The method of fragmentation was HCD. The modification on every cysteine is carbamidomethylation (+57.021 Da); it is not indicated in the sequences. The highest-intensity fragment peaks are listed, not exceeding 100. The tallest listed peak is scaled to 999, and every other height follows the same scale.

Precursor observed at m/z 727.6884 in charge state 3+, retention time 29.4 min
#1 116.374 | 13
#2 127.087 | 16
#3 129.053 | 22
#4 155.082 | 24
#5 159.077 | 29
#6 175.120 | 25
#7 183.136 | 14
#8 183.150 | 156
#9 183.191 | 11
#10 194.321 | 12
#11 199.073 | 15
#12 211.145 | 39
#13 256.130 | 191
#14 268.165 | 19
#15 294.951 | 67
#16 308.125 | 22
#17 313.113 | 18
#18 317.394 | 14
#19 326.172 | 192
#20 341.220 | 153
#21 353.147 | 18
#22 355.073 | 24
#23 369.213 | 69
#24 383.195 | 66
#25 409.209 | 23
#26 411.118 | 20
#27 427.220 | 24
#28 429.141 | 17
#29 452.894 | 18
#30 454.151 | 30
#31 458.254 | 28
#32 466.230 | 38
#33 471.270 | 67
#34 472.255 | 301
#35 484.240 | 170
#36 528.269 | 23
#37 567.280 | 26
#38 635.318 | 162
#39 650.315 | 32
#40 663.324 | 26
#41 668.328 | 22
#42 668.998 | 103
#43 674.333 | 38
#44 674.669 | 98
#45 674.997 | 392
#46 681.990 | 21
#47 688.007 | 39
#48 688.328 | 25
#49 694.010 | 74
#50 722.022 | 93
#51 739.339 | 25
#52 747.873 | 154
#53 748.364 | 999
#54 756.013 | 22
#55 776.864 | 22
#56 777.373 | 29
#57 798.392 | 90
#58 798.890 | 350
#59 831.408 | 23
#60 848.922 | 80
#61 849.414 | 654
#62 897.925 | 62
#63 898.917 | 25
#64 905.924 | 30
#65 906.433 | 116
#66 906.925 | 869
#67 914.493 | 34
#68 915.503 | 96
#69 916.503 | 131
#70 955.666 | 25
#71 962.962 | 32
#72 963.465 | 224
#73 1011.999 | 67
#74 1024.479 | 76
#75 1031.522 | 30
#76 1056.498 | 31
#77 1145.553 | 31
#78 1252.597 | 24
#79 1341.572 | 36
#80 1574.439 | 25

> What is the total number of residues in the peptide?
The peptide has 21 residues.

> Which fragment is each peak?
127.087: internal GP-CO
155.082: internal GP
159.077: b2+
175.120: y1+
183.150: internal PL-CO
211.145: internal PL
256.130: b3+
268.165: internal GPL
326.172: internal PLD
341.220: a4+
369.213: b4+
383.195: internal GPLD
427.220: internal PLDT
466.230: b5-H2O+
472.255: y4+
484.240: b5+
528.269: internal PLDTT
567.280: b6-H2O+
635.318: y12++
668.328: b7-H2O+
674.997: y19+++
694.010: y20+++
722.022: p-NH3+++
748.364: y14++
798.890: y15++
849.414: y16++
897.925: y17-H2O++
906.925: y17++
963.465: y18++
1011.999: y19++
1056.498: y10+
1252.597: y12-NH3+

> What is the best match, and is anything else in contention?
#1 TGPLDTTPEGRPGEVSDAPQ[+0.9840]R - 99%